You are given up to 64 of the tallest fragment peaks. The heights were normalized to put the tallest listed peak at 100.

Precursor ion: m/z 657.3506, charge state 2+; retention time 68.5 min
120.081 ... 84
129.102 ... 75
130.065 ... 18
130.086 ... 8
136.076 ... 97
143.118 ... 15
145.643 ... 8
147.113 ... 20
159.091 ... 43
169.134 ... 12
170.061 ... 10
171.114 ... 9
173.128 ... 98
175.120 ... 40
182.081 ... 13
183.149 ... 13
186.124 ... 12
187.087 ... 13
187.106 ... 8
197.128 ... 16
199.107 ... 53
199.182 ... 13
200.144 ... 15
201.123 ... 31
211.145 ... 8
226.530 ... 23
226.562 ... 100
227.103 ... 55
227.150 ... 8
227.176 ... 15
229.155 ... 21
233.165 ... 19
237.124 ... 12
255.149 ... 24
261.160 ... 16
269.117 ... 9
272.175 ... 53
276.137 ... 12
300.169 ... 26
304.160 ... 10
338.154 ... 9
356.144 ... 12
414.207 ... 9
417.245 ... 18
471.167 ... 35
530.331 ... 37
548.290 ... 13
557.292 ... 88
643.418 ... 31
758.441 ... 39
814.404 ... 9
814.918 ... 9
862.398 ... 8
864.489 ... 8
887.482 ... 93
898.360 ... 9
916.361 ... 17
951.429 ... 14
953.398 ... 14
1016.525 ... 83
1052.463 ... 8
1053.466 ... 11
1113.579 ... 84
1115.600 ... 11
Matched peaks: a2 173.13 | y1 175.12 | b2 201.12 | y2 304.16 | int(PEE) 356.14 | y3 417.25 | y4 530.33 | y9-H2O++ 548.29 | y9++ 557.29 | y5 643.42 | y6 758.44 | y7 887.48 | y8 1016.53 | y9 1113.58
Candidates, best first: {"SLPEEDIILER": "99%"}
Modified residues: none; Elemental formula: C57H96N14O21; Calculated monoisotopic mass: 1312.6874 Da; Share of listed intensity explained: 37%; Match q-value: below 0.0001; Observed mass: 1312.687 Da; Termini: one end was not made by the enzyme

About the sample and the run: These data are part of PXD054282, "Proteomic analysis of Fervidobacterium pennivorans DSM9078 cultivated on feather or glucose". Species of origin: Fervidobacterium pennivorans DSM 9078. Sample conditions: strain: DSM 9078; genome: CP003260. The protein sample was treated with trypsin for digestion. Mass spectrometer: Orbitrap Exploris 480.